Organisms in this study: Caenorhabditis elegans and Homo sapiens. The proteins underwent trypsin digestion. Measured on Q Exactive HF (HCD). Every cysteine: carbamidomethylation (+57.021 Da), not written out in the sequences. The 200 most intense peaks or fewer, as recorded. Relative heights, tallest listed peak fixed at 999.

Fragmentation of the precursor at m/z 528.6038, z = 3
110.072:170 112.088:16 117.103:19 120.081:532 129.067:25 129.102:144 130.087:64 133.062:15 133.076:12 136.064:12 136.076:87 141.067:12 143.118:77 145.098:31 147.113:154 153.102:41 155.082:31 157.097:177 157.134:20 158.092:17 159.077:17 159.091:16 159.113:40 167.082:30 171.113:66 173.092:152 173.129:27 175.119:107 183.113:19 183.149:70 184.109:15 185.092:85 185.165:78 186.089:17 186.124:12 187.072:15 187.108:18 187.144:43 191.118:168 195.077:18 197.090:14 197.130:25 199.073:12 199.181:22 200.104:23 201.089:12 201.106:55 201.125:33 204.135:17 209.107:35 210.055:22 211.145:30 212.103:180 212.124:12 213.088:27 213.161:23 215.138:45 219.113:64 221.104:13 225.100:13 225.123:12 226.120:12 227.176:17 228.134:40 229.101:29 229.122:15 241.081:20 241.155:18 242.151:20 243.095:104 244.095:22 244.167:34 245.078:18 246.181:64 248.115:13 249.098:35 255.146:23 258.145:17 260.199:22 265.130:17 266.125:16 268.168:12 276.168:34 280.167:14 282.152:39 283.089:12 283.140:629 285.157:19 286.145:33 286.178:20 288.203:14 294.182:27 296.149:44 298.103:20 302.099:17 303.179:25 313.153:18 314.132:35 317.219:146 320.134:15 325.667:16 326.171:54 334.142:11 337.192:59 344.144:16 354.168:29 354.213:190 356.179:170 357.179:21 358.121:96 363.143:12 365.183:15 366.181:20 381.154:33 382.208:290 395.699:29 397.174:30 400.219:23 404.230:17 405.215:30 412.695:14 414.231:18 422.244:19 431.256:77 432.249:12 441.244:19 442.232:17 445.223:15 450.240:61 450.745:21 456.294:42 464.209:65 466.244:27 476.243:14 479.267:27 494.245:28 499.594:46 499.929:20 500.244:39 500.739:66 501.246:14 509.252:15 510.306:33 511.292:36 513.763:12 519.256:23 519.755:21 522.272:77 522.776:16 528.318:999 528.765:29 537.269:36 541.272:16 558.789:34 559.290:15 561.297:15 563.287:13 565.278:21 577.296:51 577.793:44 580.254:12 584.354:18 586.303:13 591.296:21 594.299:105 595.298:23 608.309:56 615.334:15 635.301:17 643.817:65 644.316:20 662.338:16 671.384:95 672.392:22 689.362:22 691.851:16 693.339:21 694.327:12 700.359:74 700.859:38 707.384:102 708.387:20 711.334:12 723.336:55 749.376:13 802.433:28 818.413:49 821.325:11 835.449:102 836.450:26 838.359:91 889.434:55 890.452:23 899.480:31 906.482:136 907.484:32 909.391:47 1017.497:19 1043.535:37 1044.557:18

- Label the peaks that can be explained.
  175.119 = y1, 303.179 = y2, 594.299 = y4, 707.384 = y5, 835.449 = y6, 906.482 = y7, 1043.535 = y8, 522.272 = y8^2+, 586.303 = y9^2+, 643.817 = y10^2+, 700.359 = y11^2+, 499.594 = y12^3+, 185.092 = b2, 158.092 = y1-NH3, 818.413 = y6-NH3, 513.763 = y8-NH3^2+, 635.301 = y10-NH3^2+, 691.851 = y11-NH3^2+, 167.082 = b2-H2O, 280.167 = b3-H2O, 366.181 = b7-H2O^2+, 157.097 = a2, 326.171 = int. PLD, 357.179 = int. LDQ, 381.154 = int. DQH, 405.215 = int. QLY, 110.072 = Imm-H, 112.088 = Imm-R-NH3, 136.076 = Imm-Y, 499.929 = y12^3+ M+1, 522.776 = y8^2+ M+1, 595.298 = y4 M+1, 644.316 = y10^2+ M+1, 700.859 = y11^2+ M+1, 708.387 = y5 M+1, 836.450 = y6 M+1, 907.484 = y7 M+1

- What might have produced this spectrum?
  1) SPLDQHAQLYQQR (prob. 99%)